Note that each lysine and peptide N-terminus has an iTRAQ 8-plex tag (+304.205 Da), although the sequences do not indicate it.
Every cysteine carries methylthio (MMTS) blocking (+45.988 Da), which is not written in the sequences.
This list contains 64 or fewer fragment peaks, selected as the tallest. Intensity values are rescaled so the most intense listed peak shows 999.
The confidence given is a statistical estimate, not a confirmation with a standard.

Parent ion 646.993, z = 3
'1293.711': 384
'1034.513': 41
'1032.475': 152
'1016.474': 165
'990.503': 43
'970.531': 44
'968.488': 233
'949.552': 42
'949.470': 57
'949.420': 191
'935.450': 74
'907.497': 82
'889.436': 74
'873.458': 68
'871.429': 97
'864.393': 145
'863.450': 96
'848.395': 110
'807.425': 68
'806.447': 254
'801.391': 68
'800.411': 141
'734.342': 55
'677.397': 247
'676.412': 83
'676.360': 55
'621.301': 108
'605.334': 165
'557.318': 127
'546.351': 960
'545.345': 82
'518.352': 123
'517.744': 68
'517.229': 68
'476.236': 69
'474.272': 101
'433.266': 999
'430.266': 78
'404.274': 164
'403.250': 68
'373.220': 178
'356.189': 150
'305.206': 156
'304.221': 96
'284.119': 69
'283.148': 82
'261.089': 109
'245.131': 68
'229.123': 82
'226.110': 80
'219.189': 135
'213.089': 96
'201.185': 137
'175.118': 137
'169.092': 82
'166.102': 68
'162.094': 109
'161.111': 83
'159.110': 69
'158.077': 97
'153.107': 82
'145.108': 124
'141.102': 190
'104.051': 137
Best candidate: QLMETPANEM[Oxidation]TPTR
Confidence in the match: 0.99
Chemical formula: C73[13C]7H135N22[15N]O28S2; Theoretical neutral mass: 1937.9494 Da; Bonds covered: 10 of 13; Species: Homo sapiens; Neutral mass: 1937.957 Da
Peak annotations:
104.05  imm. M
175.12  y1
229.12  y4-NH3++
245.13  internal LM
261.09  internal ME
356.19  y3-NH3
373.22  y3
433.27  b1
474.27  y4
518.35  a2
546.35  b2
621.30  y5
677.40  b3
806.45  b4
864.39  y7
871.43  y8-CH4SO
907.50  b5
1032.48  y9

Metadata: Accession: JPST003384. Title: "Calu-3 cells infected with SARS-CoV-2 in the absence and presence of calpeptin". The sample derives from Homo sapiens. enzyme=trypsin. Instrument of acquisition: TripleTOF 5600.